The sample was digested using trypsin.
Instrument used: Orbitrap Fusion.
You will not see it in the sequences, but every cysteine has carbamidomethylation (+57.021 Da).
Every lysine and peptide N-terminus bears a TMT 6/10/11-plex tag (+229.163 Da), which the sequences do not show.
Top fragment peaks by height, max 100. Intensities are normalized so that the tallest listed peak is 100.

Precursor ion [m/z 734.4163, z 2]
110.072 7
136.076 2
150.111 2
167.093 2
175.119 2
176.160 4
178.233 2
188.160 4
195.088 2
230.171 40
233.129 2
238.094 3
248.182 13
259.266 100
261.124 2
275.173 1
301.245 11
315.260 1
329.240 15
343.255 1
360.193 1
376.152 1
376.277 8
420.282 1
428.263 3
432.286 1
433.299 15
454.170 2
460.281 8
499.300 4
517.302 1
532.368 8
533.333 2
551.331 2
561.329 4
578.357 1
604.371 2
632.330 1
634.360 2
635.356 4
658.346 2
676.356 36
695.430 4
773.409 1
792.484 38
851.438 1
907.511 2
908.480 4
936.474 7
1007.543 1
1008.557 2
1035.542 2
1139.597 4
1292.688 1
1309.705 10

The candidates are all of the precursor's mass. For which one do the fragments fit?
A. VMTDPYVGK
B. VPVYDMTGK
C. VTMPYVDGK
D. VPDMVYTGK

The answer is A, VMTDPYVGK. How many b and y ions does each candidate match? 15 for A, 5 for B, 7 for C and 5 for D.

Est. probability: 0.99
Ion assignments:
136.076  immonium Y
230.171  whole tag
233.129  int. PY-CO
261.124  int. PY
301.245  a1
329.240  b1
360.193  int. PYV
376.152  int. DPY
376.277  y1
432.286  a2
433.299  y2
460.281  b2
532.368  y3
533.333  a3
561.329  b3
658.346  b4-H2O
676.356  b4
695.430  y4
773.409  b5
792.484  y5
907.511  y6
908.480  a6
936.474  b6
1007.543  a7
1008.557  y7
1035.542  b7
1139.597  y8